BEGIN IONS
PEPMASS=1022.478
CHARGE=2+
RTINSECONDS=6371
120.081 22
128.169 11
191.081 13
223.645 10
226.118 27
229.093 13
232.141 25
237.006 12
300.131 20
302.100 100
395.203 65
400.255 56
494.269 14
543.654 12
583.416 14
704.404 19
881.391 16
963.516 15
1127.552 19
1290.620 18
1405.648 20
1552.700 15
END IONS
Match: ATAFTFDYFM[+15.9949]EPIVYGR
Confidence in the match: very strong, 99%
PTMs: oxidation on M10
Elemental formula: C97H134N20O27S
Matched intensity: 45%
Bonds covered: 8 of 16
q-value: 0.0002
Identified fragments:
y2	232.141
y3	395.203
y4	494.269
y6	704.404
y9	1127.552
y10	1290.620
y11	1405.648
y12	1552.700
b3-H2O	226.118
imm F	120.081

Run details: The sample material stems from Arabidopsis thaliana. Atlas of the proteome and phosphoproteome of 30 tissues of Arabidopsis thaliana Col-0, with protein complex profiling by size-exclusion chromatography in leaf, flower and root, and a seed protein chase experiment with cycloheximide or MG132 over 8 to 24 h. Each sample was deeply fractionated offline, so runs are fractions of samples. Recorded for this sample: strain: Columbia-0; genotype: wild type. Peptides were produced with trypsin as the protease. Acquisition: HCD on Q Exactive HF.